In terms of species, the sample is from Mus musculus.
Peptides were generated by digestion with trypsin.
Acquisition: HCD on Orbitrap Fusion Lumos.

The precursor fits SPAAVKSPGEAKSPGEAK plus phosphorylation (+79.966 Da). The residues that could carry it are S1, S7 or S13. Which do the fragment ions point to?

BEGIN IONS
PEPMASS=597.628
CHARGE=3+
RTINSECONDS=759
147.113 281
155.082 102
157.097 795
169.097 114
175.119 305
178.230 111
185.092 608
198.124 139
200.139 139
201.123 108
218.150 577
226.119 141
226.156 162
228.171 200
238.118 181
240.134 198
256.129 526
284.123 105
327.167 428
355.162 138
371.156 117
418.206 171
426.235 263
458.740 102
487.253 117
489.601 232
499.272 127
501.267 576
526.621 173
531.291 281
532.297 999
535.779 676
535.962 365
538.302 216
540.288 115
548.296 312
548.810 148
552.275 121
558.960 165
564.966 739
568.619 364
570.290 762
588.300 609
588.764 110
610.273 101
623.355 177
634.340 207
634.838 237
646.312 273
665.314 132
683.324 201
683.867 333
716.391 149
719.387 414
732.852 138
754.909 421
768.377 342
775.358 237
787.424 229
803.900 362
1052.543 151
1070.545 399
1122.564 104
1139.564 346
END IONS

The signal assigned to b2 at 185.092, b3 at 256.129 and b4 at 327.167 is compatible with S7 and not with S1. y11++ at 535.779, y6 at 588.300 and y11 at 1070.545 will fit S7 but will not fit S13. Modification site S7, peptide SPAAVKS[Phospho]PGEAKSPGEAK.

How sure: 0.99
Peak identities: 147.113 [y1], 155.082 [internal-PG], 157.097 [a2], 169.097 [internal-PA], 185.092 [b2], 200.139 [y2-H2O], 201.123 [y2-NH3], 218.150 [y2], 228.171 [internal-VK], 238.118 [b3-H2O], 240.134 [internal-PAA], 256.129 [b3], 284.123 [internal-PGE], 327.167 [b4], 355.162 [internal-PGEA], 371.156 [internal-SPGE], 426.235 [b5], 458.740 [y9++], 487.253 [y10++], 501.267 [y5], 535.779 [y11++], 564.966 [parent-H3PO4+++], 568.619 [y17+++], 570.290 [y6-H2O], 588.300 [y6], 610.273 [y12-H2O++], 623.355 [b7-H3PO4], 634.340 [y13-H3PO4++], 634.838 [y13-H3PO4++ iso1], 683.324 [y13++], 683.867 [y14-H3PO4++], 716.391 [y7], 719.387 [y15-H3PO4++], 732.852 [y14++], 754.909 [y16-H3PO4++], 768.377 [y15++], 787.424 [y8], 803.900 [y16++], 1052.543 [y11-H2O], 1070.545 [y11], 1139.564 [y12-H3PO4]